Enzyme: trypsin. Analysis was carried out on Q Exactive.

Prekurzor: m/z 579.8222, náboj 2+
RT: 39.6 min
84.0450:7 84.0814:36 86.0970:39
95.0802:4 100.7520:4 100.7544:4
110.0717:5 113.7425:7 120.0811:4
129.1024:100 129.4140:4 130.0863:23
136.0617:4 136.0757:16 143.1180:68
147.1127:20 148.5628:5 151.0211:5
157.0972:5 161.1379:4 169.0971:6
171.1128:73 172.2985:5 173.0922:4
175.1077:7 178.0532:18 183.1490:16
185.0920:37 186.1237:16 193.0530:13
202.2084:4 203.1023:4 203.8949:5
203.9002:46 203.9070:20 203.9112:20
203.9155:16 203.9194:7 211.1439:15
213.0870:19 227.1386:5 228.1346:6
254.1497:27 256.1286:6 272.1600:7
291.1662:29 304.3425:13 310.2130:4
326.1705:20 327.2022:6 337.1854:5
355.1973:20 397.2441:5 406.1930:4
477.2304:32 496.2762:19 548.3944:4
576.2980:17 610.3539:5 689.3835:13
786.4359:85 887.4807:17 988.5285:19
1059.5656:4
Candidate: VATTPLVADGSK (99%)
Elemental formula: C50H87N13O18 | Error: +0.6 ppm | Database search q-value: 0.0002 | Measured neutral mass: 1157.630 Da
Fragment matches: y1 147.11, y3 291.17, y4 406.19, y5 477.23, y6 576.30, y7 689.38, y8 786.44, y9 887.48, y10 988.53, y11 1059.57, b2 171.11, b3 272.16, y1-H2O 129.10, y1-NH3 130.09, b3-H2O 254.15, b4-H2O 355.20, a2 143.12, internal AT 173.09, internal TT-CO 175.11, internal PL-CO 183.15, internal TT-H2O 185.09, internal TT 203.10, internal PL 211.14, internal PLV 310.21, internal PLVAD 496.28, imm K-NH3 84.08, imm L/I 86.10